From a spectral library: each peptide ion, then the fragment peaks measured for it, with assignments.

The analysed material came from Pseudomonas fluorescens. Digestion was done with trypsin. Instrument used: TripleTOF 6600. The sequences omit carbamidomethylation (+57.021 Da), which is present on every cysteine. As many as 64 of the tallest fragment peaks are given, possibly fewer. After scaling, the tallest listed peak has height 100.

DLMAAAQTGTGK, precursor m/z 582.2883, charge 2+
m/z 104.053, Int. 3 = immonium M
m/z 120.081, Int. 5
m/z 129.104, Int. 1 = y1-H2O
m/z 144.048, Int. 1
m/z 145.101, Int. 2
m/z 173.090, Int. 2
m/z 175.102, Int. 1
m/z 201.124, Int. 3 = a2
m/z 210.029, Int. 1
m/z 229.119, Int. 6 = b2
m/z 249.123, Int. 1
m/z 280.054, Int. 1
m/z 298.059, Int. 3
m/z 302.147, Int. 1
m/z 360.162, Int. 3 = b3
m/z 368.191, Int. 1
m/z 431.191, Int. 6 = b4
m/z 463.250, Int. 2 = y5
m/z 471.294, Int. 1
m/z 502.233, Int. 4 = b5
m/z 503.260, Int. 1
m/z 526.599, Int. 2
m/z 526.932, Int. 2
m/z 542.336, Int. 1
m/z 563.005, Int. 5
m/z 563.996, Int. 1
m/z 564.969, Int. 3
m/z 565.288, Int. 2
m/z 573.275, Int. 8 = b6
m/z 577.967, Int. 1
m/z 578.300, Int. 2
m/z 583.961, Int. 54
m/z 584.298, Int. 45
m/z 584.625, Int. 2
m/z 588.350, Int. 1
m/z 591.305, Int. 6 = y6
m/z 594.330, Int. 1
m/z 594.836, Int. 2
m/z 662.349, Int. 27 = y7
m/z 733.381, Int. 37 = y8
m/z 760.375, Int. 1
m/z 788.416, Int. 1
m/z 802.388, Int. 2 = b8
m/z 804.419, Int. 51 = y9
m/z 856.480, Int. 1
m/z 865.492, Int. 1
m/z 881.393, Int. 1
m/z 935.461, Int. 18 = y10
m/z 935.466, Int. 2
m/z 960.447, Int. 1 = b10
m/z 971.514, Int. 1
m/z 1042.556, Int. 2
m/z 1163.569, Int. 100 = precursor
m/z 1230.633, Int. 2
m/z 1301.669, Int. 6
m/z 1356.729, Int. 2
m/z 1430.707, Int. 8
m/z 1446.755, Int. 2
m/z 1503.757, Int. 1
m/z 1577.787, Int. 11
ID confidence: 99%

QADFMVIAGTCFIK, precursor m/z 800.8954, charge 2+
m/z 86.098, Int. 3 = immonium L/I
m/z 120.082, Int. 7 = immonium F
m/z 147.114, Int. 2 = y1
m/z 155.080, Int. 2
m/z 172.106, Int. 2 = a2
m/z 273.119, Int. 4
m/z 315.132, Int. 3 = b3
m/z 417.180, Int. 4
m/z 444.186, Int. 2 = b4-H2O
m/z 445.172, Int. 6 = b4-NH3
m/z 462.192, Int. 3 = b4
m/z 465.183, Int. 2 = int. ADFM
m/z 500.229, Int. 2
m/z 517.250, Int. 2
m/z 564.247, Int. 2
m/z 565.248, Int. 2 = a5
m/z 567.289, Int. 3 = y4
m/z 575.224, Int. 2 = b5-H2O
m/z 576.214, Int. 9 = b5-NH3
m/z 593.242, Int. 7 = b5
m/z 606.299, Int. 2
m/z 650.320, Int. 2 = y5-H2O
m/z 668.337, Int. 3 = y5
m/z 674.297, Int. 4 = b6-H2O
m/z 675.291, Int. 7 = b6-NH3
m/z 692.305, Int. 6 = b6
m/z 725.364, Int. 44 = y6
m/z 730.374, Int. 2
m/z 758.419, Int. 5
m/z 788.378, Int. 7 = b7-NH3
m/z 792.387, Int. 5 = precursor-NH3 2+
m/z 795.091, Int. 2
m/z 795.435, Int. 4
m/z 796.402, Int. 53 = y7
m/z 802.737, Int. 3
m/z 803.078, Int. 3
m/z 805.392, Int. 7 = b7
m/z 845.442, Int. 6
m/z 846.891, Int. 3
m/z 876.432, Int. 6 = b8
m/z 896.448, Int. 2
m/z 909.489, Int. 87 = y8
m/z 932.477, Int. 5
m/z 965.503, Int. 2
m/z 1008.553, Int. 100 = y9
m/z 1018.523, Int. 4
m/z 1045.559, Int. 10
m/z 1065.587, Int. 2
m/z 1094.559, Int. 2
m/z 1139.594, Int. 14 = y10
m/z 1201.683, Int. 6
m/z 1286.666, Int. 7 = y11
m/z 1314.778, Int. 2
m/z 1401.707, Int. 16 = y12
m/z 1454.689, Int. 3 = b13
m/z 1472.744, Int. 2 = y13
m/z 1558.906, Int. 4
m/z 1582.777, Int. 50
m/z 1600.790, Int. 95 = precursor
m/z 1602.801, Int. 34
m/z 1901.046, Int. 5
m/z 2017.089, Int. 18
m/z 2019.080, Int. 3
m/z 2129.184, Int. 10
ID confidence: 99%

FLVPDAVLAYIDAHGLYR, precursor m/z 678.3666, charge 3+
m/z 86.098, Int. 11 = immonium L/I
m/z 120.083, Int. 4 = immonium F
m/z 136.076, Int. 2 = immonium Y
m/z 155.069, Int. 2
m/z 159.096, Int. 1
m/z 175.125, Int. 1
m/z 185.104, Int. 2
m/z 213.087, Int. 2 = int. PD
m/z 214.112, Int. 1
m/z 233.165, Int. 29 = a2
m/z 261.162, Int. 53 = b2
m/z 284.126, Int. 10 = int. PDA
m/z 286.139, Int. 1 = int. DAV
m/z 355.204, Int. 3
m/z 360.229, Int. 8 = b3
m/z 369.197, Int. 1
m/z 383.193, Int. 7 = int. VPDA
m/z 395.183, Int. 1
m/z 468.285, Int. 2
m/z 496.278, Int. 2 = int. PDAVL
m/z 508.287, Int. 3 = y4
m/z 539.323, Int. 2
m/z 565.298, Int. 2
m/z 567.310, Int. 5 = int. PDAVLA
m/z 631.339, Int. 3
m/z 645.346, Int. 5 = y5
m/z 716.382, Int. 16 = y6
m/z 730.377, Int. 4
m/z 831.405, Int. 12 = y7
m/z 832.424, Int. 1
m/z 838.947, Int. 4
m/z 844.479, Int. 2
m/z 878.441, Int. 2
m/z 887.473, Int. 11
m/z 908.511, Int. 2
m/z 911.629, Int. 1
m/z 926.537, Int. 1 = b9
m/z 929.467, Int. 3
m/z 944.498, Int. 11 = y8
m/z 955.486, Int. 1
m/z 958.490, Int. 1
m/z 970.547, Int. 1
m/z 1019.556, Int. 1
m/z 1024.535, Int. 1
m/z 1107.558, Int. 32 = y9
m/z 1110.629, Int. 1
m/z 1126.605, Int. 1
m/z 1178.595, Int. 45 = y10
m/z 1291.689, Int. 34 = y11
m/z 1390.754, Int. 4 = y12
m/z 1462.777, Int. 1
m/z 1673.867, Int. 100 = y15
m/z 1673.874, Int. 4
m/z 1772.935, Int. 38 = y16
m/z 1773.967, Int. 2
m/z 2033.087, Int. 45 = precursor
m/z 2037.064, Int. 3
ID confidence: 99%